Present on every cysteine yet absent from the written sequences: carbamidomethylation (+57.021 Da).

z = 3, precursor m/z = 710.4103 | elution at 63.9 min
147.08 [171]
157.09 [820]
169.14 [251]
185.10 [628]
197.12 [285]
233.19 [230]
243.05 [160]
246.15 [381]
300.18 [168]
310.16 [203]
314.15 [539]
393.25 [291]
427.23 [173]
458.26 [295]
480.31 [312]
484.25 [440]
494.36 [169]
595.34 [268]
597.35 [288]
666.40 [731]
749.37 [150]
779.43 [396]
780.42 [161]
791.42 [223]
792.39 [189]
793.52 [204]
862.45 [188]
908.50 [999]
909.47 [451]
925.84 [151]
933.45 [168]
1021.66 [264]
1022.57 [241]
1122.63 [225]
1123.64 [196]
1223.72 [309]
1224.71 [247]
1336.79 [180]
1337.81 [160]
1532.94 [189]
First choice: AIELGIPVLTTIELADSFVK (high)
Modified residues: none
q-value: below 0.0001
Protein match: Carbamoyl phosphate synthase arginine-specific large chain (Nmar_1085, A9A4K3)
Location: 1039-1058
Protein's organism: Nitrosopumilus maritimus
Observed mass: 2128.209 Da
Peaks accounted for:
y1	147.08
y2	246.15
y3	393.25
y3^2+	197.12
y4	480.31
y5	595.34
y6	666.40
y7	779.43
y8	908.50
y9	1021.66
y10	1122.63
y11	1223.72
y12	1336.79
y14	1532.94
b2	185.10
b3	314.15
b4	427.23
b5	484.25
b6	597.35
b8	793.52
b18-18^2+	933.45
a2	157.09
y7 isotope	780.42
y8 isotope	909.47
y10 isotope	1123.64
y11 isotope	1224.71
y12 isotope	1337.81

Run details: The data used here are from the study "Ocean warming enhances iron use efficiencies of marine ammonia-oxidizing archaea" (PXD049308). Organism: Nitrosopumilus maritimus SCM1. Conditions of this sample: strain: SCM1; material: whole cells; medium: trace metal clean medium with 1 mM ammonia. Digest: trypsin. Instrument used: Orbitrap Fusion. Low-resolution MS/MS; allow 0.5 m/z on fragment masses.